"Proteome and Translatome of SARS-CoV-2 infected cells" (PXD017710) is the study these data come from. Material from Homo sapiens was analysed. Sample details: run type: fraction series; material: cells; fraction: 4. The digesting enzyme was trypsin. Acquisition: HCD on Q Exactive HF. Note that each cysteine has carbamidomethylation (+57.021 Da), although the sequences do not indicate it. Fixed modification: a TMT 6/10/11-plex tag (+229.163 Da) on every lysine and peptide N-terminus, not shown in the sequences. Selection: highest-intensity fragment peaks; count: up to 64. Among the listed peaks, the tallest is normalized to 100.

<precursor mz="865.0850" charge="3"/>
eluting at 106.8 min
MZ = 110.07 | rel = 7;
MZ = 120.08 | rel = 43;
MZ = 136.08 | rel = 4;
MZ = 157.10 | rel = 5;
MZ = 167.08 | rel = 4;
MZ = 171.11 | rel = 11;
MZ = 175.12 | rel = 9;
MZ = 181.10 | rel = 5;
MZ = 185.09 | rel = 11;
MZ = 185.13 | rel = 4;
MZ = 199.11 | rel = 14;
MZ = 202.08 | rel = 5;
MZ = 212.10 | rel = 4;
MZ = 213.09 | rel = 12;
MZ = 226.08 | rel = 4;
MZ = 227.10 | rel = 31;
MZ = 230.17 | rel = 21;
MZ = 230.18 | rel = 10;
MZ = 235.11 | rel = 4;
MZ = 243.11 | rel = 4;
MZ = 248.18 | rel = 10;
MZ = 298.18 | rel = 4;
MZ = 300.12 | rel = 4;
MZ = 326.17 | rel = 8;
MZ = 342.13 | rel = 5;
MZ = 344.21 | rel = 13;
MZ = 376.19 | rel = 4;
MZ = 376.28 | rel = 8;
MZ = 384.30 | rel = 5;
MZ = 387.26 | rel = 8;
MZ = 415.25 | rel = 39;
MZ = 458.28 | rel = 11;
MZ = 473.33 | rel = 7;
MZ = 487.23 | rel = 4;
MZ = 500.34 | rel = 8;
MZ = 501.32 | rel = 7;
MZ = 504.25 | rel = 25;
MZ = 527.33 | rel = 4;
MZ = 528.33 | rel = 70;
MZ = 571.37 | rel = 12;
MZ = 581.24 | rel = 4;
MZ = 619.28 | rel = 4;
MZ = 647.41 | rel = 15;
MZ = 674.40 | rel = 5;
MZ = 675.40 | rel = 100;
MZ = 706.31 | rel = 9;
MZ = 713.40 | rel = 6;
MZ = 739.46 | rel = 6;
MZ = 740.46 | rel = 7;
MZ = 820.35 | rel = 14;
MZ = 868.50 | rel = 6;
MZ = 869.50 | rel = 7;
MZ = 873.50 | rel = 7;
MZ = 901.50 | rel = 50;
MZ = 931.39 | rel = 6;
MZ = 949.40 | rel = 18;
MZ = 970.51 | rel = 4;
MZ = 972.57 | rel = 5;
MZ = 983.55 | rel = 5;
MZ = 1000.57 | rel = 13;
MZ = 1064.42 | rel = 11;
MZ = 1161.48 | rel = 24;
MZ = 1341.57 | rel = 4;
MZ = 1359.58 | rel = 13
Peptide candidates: {"NALFPEVFSPTPDENSDQNSR": 0.99}
Chemical formula: C109[13C]4H170N29[15N]O40; Monoisotopic mass: 2592.2295 Da; Precursor error: +1.4 ppm; Share of listed intensity explained: 83%; Backbone bonds with an ion: 16 of 20; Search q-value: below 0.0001; Protein match: Mitotic interactor and substrate of PLK1 (MISP, Q8IVT2); Position in protein: 567-587; Precursor neutral mass: 2592.233 Da; Order not fixed by the main ion series: P5-E6, F8-S9, P10-T11, N19-S20
Marked peaks:
b4	675.40
b3	528.33
b6	901.50
Imm-F	120.08
b2	415.25
PE internal	227.10
y4	504.25
y10	1161.48
intact tag	230.17
y8	949.40
a4	647.41
y7	820.35
PT internal	199.11
y12	1359.58
b1	344.21
b7	1000.57
PD internal	213.09
SP internal	185.09
y9	1064.42
PT-CO internal	171.11
y6	706.31
y1	175.12
a3	500.34
PEV internal	326.17
a2	387.26
a6	873.50
y8-H2O	931.39
a7	972.57
NS internal	202.08
b7-NH3	983.55
PDE internal	342.13
PT-H2O internal	181.10
SP-CO internal	157.10
AL internal	185.13
y3	376.19
SP-H2O internal	167.08
y10^2+	581.24
y4-NH3	487.23
QN internal	243.11
y5	619.28
FS internal	235.11
y12-H2O	1341.57